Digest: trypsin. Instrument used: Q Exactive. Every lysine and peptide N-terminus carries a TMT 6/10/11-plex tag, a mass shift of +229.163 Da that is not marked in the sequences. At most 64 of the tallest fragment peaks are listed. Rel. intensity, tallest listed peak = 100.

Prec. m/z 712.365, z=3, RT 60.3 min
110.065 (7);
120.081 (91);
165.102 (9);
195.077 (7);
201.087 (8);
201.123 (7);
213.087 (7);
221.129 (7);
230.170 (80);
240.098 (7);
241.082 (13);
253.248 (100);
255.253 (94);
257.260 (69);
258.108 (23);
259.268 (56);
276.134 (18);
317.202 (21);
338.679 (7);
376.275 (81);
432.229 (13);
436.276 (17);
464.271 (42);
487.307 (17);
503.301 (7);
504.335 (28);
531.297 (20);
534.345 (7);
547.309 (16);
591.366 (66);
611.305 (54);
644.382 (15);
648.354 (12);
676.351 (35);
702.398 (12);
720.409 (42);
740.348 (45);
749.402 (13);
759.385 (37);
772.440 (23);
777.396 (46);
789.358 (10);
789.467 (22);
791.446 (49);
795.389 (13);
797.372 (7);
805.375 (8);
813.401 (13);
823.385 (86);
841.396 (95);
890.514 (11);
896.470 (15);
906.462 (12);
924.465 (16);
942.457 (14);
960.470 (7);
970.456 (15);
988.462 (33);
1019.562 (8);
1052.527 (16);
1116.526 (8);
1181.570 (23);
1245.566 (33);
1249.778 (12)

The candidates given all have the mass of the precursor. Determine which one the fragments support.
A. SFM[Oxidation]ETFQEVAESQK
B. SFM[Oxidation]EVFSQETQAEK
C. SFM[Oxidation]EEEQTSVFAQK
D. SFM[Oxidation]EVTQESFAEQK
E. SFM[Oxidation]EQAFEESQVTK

A (SFM[Oxidation]ETFQEVAESQK). The matched b and y ions number 15 for A, 5 for B, 6 for C, 6 for D and 5 for E.

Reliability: confident
Assigned peaks:
841.396 b5
120.081 imm(F)
823.385 b5-H2O
376.275 y1
230.170 tag ion
591.366 y3
611.305 b3
791.446 y5
777.396 b5-CH4SO
740.348 b4
464.271 b2
720.409 y4
676.351 b4-CH4SO
1245.566 b8
988.462 b6
504.335 y2
1181.570 b8-CH4SO
258.108 internal QE
317.202 b1
276.134 internal FQ
436.276 a2
487.307 y2-NH3
547.309 b3-CH4SO
924.465 b6-CH4SO
1052.527 b7-CH4SO
970.456 b6-H2O
813.401 a5
702.398 y4-H2O
890.514 y6
1116.526 b7
201.087 internal AE
1019.562 y7
960.470 a6
240.098 internal QE-H2O